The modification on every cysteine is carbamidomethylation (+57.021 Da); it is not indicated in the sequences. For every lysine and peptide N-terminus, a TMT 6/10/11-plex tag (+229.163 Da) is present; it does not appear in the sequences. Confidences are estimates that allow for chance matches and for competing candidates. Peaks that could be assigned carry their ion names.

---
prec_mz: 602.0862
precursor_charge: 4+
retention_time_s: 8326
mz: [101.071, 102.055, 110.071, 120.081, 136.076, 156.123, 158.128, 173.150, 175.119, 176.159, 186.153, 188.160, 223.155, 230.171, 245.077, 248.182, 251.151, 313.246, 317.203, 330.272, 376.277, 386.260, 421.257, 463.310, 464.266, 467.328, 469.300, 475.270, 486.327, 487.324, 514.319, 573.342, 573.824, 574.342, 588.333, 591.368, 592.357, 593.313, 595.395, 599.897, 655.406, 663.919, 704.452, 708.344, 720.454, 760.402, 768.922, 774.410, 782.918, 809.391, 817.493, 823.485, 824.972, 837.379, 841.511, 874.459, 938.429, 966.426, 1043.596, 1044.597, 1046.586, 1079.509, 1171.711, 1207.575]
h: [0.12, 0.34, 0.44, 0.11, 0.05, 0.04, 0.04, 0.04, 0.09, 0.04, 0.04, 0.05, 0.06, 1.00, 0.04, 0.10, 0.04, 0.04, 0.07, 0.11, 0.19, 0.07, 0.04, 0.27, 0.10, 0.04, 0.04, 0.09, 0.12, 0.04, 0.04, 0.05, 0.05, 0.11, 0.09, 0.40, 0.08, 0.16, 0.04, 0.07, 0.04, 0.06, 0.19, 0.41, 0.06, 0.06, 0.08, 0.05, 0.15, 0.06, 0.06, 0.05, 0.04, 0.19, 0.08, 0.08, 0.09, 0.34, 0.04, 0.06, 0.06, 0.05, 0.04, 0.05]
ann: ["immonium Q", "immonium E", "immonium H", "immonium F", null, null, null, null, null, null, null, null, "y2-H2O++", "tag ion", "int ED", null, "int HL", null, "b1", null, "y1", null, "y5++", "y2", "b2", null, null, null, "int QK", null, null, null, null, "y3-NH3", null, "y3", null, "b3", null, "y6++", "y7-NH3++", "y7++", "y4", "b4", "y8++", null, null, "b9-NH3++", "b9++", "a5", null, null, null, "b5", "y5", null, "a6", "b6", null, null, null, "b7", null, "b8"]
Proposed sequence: SFEDEEIQKHLQSK, probability 0.99
Elemental formula: C98[13C]12H176N23[15N]3O33
Monoisotopic mass: 2404.3207 Da
Matched intensity: 75%
Cleavages seen: 13 of 13
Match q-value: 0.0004
Source protein: A-kinase anchor protein 8 (Akap8, Q9DBR0)
Species: Mus musculus
Order not fixed by the main ion series: none

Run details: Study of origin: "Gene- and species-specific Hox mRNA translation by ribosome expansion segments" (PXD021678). Species of origin: Mus musculus. The sample: strain: C3H/10T1/2; material: cell lysate; extract: 4xS1m aptamer RNA pulldown, RNase A eluate. Protein digestion was performed with trypsin. Acquisition: HCD on LTQ Orbitrap Elite.